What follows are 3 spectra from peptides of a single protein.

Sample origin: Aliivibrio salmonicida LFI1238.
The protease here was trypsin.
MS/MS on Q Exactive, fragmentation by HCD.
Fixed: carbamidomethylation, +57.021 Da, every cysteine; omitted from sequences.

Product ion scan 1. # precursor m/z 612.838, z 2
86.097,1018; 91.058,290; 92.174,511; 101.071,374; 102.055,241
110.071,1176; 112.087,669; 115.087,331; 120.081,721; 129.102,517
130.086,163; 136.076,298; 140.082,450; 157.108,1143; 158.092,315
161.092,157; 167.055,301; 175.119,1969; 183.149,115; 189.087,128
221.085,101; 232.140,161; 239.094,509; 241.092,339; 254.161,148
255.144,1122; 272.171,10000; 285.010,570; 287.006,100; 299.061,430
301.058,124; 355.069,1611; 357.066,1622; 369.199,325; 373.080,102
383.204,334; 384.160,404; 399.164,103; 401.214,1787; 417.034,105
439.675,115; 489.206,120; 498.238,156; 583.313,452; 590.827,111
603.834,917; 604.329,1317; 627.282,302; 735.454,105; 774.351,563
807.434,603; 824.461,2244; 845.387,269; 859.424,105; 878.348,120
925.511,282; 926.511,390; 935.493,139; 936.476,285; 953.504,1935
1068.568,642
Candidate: RPLLQTDEPR [99%]
Annotation:
86.097  imm(L/I)
101.071  imm(Q)
102.055  imm(E)
112.087  imm(R-NH3)
157.108  y1-H2O
158.092  y1-NH3
175.119  y1
254.161  b2
255.144  y2-NH3
272.171  y2
383.204  y3-H2O
401.214  y3
603.834  p-H2O(2+)
604.329  p-NH3(2+)
807.434  b7-NH3
824.461  b7
925.511  a8
935.493  b8-H2O
936.476  b8-NH3
953.504  b8
1068.568  y9

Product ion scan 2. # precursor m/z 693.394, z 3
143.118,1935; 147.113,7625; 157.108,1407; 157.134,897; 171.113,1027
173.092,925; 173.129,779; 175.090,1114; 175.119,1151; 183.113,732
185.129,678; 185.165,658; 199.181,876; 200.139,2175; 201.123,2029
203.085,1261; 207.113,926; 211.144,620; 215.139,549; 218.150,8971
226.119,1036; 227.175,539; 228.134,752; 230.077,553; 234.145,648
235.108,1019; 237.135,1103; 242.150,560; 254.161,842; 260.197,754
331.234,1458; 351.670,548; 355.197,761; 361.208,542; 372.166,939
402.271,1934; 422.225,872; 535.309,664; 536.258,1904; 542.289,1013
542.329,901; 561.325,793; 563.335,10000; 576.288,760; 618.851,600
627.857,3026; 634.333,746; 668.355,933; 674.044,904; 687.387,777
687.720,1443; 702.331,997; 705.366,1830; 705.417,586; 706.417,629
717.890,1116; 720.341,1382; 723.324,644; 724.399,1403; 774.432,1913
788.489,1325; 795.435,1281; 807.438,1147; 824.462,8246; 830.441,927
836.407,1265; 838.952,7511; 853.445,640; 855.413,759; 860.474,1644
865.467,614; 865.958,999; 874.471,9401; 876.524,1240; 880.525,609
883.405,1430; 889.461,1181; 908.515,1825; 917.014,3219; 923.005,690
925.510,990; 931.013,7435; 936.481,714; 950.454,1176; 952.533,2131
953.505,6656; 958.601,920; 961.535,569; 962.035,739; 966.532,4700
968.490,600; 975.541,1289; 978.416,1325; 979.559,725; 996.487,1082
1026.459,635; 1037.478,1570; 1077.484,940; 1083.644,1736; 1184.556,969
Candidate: RPLLQTDEPREVLEALAK [99%]
Annotation:
147.113  y1
157.134  int(AL-CO)
175.119  b3-H2O(2+)
185.129  int(AL)
199.181  int(LL-CO)
200.139  y2-H2O
201.123  y2-NH3
211.144  int(PL)
218.150  y2
227.175  int(LL)
237.135  b2-NH3
242.150  int(LQ)
254.161  b2
331.234  y3
402.271  y4
563.335  y10(2+)
618.851  y11-H2O(2+)
627.857  y11(2+)
668.355  b11(2+)
687.387  p-H2O(3+)
687.720  p-NH3(3+)
717.890  b12(2+)
724.399  int(PREVLE)
774.432  b13(2+)
807.438  b7-NH3
824.462  b7
830.441  b14-NH3(2+)
838.952  b14(2+)
865.467  b15-H2O(2+)
865.958  b15-NH3(2+)
874.471  b15(2+)
925.510  a8
931.013  b16(2+)
936.481  b8-NH3
952.533  y17-H2O(2+)
953.505  b8
961.535  y17(2+)
962.035  y17(2+) 13C
966.532  b17(2+)
Probably co-isolated: AMFSNMACSLVR, charge 2, m/z 693.82; its peaks: b2 203.085, y5 634.333, y7 836.407, y8 950.454, y10 1184.556

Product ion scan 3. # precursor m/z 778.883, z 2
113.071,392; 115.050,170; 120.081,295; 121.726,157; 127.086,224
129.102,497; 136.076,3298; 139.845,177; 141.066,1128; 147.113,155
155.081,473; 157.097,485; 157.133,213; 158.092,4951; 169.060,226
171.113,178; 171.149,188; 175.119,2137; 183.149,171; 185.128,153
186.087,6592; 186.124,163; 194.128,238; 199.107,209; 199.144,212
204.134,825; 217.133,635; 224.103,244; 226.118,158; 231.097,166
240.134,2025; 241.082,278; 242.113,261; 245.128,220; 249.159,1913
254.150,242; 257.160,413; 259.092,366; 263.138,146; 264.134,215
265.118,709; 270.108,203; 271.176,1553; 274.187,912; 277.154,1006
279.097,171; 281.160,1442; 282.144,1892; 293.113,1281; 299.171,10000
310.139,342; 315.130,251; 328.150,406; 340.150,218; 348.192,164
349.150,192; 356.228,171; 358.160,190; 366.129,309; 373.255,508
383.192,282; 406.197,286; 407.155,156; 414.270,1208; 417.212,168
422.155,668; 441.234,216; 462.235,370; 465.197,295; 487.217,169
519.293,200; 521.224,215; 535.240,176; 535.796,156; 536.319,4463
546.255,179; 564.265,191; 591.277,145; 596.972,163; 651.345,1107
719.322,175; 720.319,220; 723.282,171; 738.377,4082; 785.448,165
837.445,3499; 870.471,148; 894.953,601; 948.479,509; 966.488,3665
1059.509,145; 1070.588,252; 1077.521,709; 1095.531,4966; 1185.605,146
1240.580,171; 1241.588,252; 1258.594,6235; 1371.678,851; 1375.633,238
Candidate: NALYEEVSDYVVR [99%]
Annotation:
136.076  imm(Y)
157.133  int(AL-CO)
158.092  a2
169.060  b2-NH3
171.149  int(VV-CO)
175.119  y1
185.128  int(AL)
186.087  b2
199.144  int(VV)
231.097  int(EE-CO)
241.082  int(EE-H2O)
249.159  int(LY-CO)
257.160  y2-NH3
259.092  int(EE)
263.138  int(YV)
265.118  int(YE-CO)
271.176  a3
274.187  y2
277.154  int(LY)
279.097  int(DY)
281.160  b3-H2O
282.144  b3-NH3
293.113  int(YE)
299.171  b3
340.150  int(EEV-H2O)
348.192  int(ALY)
356.228  y3-NH3
358.160  int(EEV)
366.129  int(SDY)
373.255  y3
406.197  int(LYE)
422.155  int(YEE)
462.235  b4
465.197  int(VSDY)
519.293  y4-NH3
521.224  int(YEEV)
535.240  int(LYEE)
536.319  y4
591.277  b5
651.345  y5
720.319  b6
738.377  y6
837.445  y7
948.479  y8-H2O
966.488  y8
1077.521  y9-H2O
1095.531  y9
1240.580  y10-H2O
1241.588  y10-H2O 13C
1258.594  y10
1371.678  y11
Probably co-isolated: VGSGPFPTELYDGLDKQDPIGK, charge 3, m/z 778.39; its peaks: y1 147.113, b2 157.097, y2 204.134, y4 414.270, y7 785.448, y10 1070.588, y11 1185.605

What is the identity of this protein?
Shikimate kinase (aroK, B6EM43).

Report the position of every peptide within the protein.
RPLLQTDEPR (120-129), RPLLQTDEPREVLEALAK (120-137), NALYEEVSDYVVR (140-152).

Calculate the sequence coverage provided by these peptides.
Coverage: 31 of 172 residues, 18%.